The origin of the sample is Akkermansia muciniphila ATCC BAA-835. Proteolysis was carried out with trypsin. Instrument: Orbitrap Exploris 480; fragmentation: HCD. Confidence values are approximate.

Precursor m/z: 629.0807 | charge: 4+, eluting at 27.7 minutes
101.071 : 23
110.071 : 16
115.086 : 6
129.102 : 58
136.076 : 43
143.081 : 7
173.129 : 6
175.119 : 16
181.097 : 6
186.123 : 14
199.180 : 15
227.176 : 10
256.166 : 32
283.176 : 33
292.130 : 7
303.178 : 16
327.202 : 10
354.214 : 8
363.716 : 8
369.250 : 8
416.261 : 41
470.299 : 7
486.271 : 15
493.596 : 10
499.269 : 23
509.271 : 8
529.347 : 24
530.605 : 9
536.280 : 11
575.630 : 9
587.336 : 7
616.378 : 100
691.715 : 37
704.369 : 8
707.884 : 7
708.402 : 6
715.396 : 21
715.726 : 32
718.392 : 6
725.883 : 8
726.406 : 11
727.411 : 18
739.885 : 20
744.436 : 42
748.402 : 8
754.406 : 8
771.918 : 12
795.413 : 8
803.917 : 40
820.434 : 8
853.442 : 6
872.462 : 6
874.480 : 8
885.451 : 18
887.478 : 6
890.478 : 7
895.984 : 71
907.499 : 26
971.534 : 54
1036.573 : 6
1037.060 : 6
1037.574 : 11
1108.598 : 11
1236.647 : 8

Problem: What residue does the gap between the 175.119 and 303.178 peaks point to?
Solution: The gap amounts to 128.059; the matching residue is glutamine (Q) at residue mass 128.059.

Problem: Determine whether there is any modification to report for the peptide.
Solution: Yes, the peptide is modified: oxidation on M11.

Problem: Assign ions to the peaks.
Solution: 175.119 y1; 303.178 y2; 416.261 y3; 529.347 y4; 616.378 y5; 744.436 y6; 907.499 y7; 470.299 b4; 704.369 b11^2; 739.885 b12^2; 493.596 b12^3; 803.917 b13^2; 536.280 b13^3; 885.451 b14^2; 727.411 y6-NH3; 363.716 y6-H2O^2; 890.478 y7-NH3; 715.396 b6-NH3; 795.413 b13-NH3^2; 199.180 LL-CO internal; 227.176 LL internal; 292.130 QY internal; 101.071 imm Q; 136.076 imm Y

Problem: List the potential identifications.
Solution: KLLDYVKREDM(+15.99)AQYQSLIQR, probability 90%

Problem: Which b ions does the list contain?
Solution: b4, b11, b12, b13 and b14.

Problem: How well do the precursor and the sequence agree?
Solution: From the calculated m/z, 629.0850, an error of -6.8 ppm follows.